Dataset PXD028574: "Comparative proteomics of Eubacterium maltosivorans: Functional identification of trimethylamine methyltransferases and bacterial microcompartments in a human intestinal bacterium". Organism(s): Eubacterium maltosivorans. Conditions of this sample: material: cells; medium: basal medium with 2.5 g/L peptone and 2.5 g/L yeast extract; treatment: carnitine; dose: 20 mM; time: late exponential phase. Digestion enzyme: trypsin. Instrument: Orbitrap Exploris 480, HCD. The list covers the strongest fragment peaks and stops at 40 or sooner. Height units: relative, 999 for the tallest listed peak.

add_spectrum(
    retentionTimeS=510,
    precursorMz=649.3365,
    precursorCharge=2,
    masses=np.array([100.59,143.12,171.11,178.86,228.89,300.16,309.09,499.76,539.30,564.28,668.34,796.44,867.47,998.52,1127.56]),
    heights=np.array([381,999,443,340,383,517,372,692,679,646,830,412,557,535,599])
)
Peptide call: GIEMAKEHINR
Certainty: almost certain
Bonds covered: 6 of 10; Source protein: CO-methylating acetyl-CoA synthase (cdhC, A0A4P9CC37); Protein's organism: Eubacterium maltosivorans; Precursor neutral mass: 1296.658 Da; Order not shown by the fragments: G1-I2, H8-R11
Ion assignments:
mz,ion
143.12,a2
668.34,y5
499.76,y8^2
539.30,y4
564.28,y9^2
1127.56,y9
867.47,y7
998.52,y8
300.16,b3
171.11,b2
796.44,y6